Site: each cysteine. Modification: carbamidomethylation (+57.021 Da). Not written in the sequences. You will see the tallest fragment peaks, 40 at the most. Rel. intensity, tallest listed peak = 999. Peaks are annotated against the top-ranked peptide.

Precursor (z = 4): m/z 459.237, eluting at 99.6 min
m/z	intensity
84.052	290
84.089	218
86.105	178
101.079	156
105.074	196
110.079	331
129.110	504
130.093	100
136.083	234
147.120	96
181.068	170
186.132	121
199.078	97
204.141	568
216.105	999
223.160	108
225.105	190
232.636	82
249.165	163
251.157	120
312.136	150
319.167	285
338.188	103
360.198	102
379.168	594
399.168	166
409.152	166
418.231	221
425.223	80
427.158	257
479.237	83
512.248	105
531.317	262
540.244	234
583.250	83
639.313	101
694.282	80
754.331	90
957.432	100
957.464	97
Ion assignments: y3+ (319.167), y4+ (418.231), y5+ (531.317), y9+ (957.464), y9++ (479.237), b3+ (379.168)
Suggested sequence: SQYLTQGVDSSHIVDGK - 60%; or SQYITQGVDSSHIVDGK - 30%

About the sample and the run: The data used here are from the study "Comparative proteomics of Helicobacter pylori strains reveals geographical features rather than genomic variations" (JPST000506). Sample conditions: organism: Helicobacter pylori. Proteolytic enzyme: trypsin.